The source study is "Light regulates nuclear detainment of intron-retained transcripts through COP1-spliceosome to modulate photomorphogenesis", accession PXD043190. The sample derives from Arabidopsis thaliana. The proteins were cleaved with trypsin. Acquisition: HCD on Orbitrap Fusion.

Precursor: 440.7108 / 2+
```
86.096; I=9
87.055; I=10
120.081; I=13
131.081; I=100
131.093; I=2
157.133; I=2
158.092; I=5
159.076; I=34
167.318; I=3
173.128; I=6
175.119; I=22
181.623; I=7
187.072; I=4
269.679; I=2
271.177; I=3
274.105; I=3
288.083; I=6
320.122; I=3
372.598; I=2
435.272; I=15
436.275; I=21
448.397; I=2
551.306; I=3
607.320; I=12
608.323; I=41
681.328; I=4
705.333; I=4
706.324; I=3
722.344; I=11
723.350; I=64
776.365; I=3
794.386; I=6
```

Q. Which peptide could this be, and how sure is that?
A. SADGDFLR
Confidence in the match: 90%

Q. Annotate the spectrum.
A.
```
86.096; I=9 imm L/I
87.055; I=10 n/a
120.081; I=13 imm F
131.081; I=100 a2
131.093; I=2 n/a
157.133; I=2 n/a
158.092; I=5 y1-NH3
159.076; I=34 b2
167.318; I=3 n/a
173.128; I=6 n/a
175.119; I=22 y1
181.623; I=7 n/a
187.072; I=4 int. AD
269.679; I=2 n/a
271.177; I=3 y2-NH3
274.105; I=3 b3
288.083; I=6 int. DGD
320.122; I=3 int. GDF
372.598; I=2 n/a
435.272; I=15 y3
436.275; I=21 n/a
448.397; I=2 n/a
551.306; I=3 n/a
607.320; I=12 y5
608.323; I=41 n/a
681.328; I=4 n/a
705.333; I=4 n/a
706.324; I=3 n/a
722.344; I=11 y6
723.350; I=64 n/a
776.365; I=3 n/a
794.386; I=6 n/a
```

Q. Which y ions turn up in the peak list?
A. y1, y3, y5 and y6.

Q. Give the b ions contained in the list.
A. b2 and b3.